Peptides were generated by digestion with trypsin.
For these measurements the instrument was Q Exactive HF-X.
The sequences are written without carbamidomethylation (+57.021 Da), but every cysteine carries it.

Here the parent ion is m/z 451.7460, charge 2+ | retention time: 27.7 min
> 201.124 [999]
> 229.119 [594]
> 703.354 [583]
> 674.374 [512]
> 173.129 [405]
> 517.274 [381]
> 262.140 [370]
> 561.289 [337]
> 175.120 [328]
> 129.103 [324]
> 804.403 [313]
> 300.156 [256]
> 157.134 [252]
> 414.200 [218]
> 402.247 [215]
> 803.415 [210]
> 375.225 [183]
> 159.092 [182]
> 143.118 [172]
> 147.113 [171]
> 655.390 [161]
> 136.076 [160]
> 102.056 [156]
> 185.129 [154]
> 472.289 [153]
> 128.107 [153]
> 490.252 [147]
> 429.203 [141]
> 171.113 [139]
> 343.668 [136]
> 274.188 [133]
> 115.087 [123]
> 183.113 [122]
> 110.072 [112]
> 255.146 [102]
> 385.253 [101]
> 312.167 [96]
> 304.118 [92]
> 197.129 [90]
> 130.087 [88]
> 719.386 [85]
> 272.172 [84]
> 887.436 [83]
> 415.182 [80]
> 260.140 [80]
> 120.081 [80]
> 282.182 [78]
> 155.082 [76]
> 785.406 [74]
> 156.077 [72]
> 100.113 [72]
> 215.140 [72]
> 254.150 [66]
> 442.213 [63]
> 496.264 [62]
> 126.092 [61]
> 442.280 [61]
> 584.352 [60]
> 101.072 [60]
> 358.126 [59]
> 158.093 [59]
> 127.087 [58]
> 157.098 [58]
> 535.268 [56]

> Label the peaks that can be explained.
147.11  y1 +K
262.14  y2 +D
375.23  y3 +I
490.25  y4 +D
561.29  y5 +A
674.37  y6 +I
803.42  y7 +E
229.12  b2 +VE
129.10  y1-H2O
130.09  y1-NH3
785.41  y7-H2O
201.12  a2
300.16  int IAD
415.18  int ADID
102.06  immonium E

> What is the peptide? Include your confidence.
VEIADIDK
Certainty: 0.99